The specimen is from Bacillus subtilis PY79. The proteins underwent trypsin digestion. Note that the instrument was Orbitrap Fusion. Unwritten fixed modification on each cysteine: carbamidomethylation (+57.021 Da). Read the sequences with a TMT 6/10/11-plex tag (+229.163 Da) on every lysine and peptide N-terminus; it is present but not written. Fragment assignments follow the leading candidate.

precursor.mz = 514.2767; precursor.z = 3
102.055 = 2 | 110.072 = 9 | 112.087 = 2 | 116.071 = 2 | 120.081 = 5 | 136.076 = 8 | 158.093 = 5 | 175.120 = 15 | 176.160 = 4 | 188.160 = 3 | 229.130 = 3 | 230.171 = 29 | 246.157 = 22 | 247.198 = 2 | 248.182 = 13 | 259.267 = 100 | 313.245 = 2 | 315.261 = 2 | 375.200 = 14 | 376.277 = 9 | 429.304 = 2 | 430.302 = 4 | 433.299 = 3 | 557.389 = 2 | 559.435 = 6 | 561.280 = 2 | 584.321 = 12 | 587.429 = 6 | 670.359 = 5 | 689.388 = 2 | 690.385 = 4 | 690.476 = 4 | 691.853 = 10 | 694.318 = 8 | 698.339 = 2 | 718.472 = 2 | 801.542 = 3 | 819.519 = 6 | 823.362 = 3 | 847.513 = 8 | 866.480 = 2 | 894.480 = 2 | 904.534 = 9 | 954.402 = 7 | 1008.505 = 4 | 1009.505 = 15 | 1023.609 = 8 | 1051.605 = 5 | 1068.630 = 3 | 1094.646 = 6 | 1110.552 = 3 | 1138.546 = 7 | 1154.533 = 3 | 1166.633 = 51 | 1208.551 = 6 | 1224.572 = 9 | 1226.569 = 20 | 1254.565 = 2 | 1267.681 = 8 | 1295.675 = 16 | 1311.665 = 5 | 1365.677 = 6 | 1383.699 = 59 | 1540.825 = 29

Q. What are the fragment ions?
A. 175.12 (y1 +R), 246.16 (y2 +A), 375.20 (y3 +E), 694.32 (y6 +GFD), 823.36 (y7 +E), 954.40 (y8 +M), 587.43 (b1 +K), 718.47 (b2 +M), 847.51 (b3 +E), 904.53 (b4 +G), 1051.61 (b5 +F), 1166.63 (b6 +D), 1295.68 (b7 +E), 158.09 (y1-NH3), 229.13 (y2-NH3), 559.44 (a1), 690.48 (a2), 819.52 (a3), 1023.61 (a5), 1267.68 (a7), 1540.83 (p), 102.06 (E immonium), 112.09 (R-NH3 immonium), 120.08 (F immonium), 230.17 (cleaved tag)

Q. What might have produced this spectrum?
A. KMEGFDEAR
Confidence: 99%